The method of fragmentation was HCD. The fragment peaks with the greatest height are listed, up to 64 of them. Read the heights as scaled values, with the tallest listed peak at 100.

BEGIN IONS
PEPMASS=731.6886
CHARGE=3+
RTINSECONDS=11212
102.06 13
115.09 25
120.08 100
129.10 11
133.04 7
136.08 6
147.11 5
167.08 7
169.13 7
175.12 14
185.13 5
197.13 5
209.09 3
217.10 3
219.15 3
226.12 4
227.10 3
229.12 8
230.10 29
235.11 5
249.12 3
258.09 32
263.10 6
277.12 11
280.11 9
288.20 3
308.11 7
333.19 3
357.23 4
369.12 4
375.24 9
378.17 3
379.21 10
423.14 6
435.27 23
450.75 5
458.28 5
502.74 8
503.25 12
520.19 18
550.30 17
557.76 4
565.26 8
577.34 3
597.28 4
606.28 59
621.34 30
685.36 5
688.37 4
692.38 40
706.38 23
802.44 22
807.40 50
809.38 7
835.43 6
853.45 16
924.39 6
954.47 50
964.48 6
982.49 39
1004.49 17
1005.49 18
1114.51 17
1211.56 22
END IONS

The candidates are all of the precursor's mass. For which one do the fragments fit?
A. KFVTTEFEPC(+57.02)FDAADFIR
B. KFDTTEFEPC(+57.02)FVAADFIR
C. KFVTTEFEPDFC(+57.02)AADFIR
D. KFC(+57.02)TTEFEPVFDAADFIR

(A)
Matched b and y ions per candidate: 17 for A, 6 for B, 15 for C and 8 for D.

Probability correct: 99%
Marked peaks:
m/z 102.06: Imm-E
m/z 120.08: Imm-F
m/z 133.04: Imm-C(cam)
m/z 175.12: y1
m/z 209.09: EP-H2O internal
m/z 227.10: EP internal
m/z 230.10: PC(+57.02)-CO internal
m/z 235.11: FD-CO internal
m/z 249.12: EF-CO internal
m/z 258.09: PC(+57.02) internal
m/z 263.10: FD internal
m/z 277.12: EF internal
m/z 280.11: C(+57.02)F-CO internal
m/z 288.20: y2
m/z 308.11: C(+57.02)F internal
m/z 357.23: b3-H2O
m/z 375.24: b3
m/z 378.17: TEF internal
m/z 423.14: C(+57.02)FD internal
m/z 435.27: y3
m/z 458.28: b4-H2O
m/z 520.19: PC(+57.02)FD internal
m/z 550.30: y4
m/z 557.76: y9++
m/z 577.34: b5
m/z 597.28: y10-H2O++
m/z 606.28: y10++
m/z 621.34: y5
m/z 688.37: b6-H2O
m/z 692.38: y6
m/z 706.38: b6
m/z 807.40: y7
m/z 835.43: b7-H2O
m/z 853.45: b7
m/z 954.47: y8
m/z 964.48: b8-H2O
m/z 982.49: b8
m/z 1114.51: y9
m/z 1211.56: y10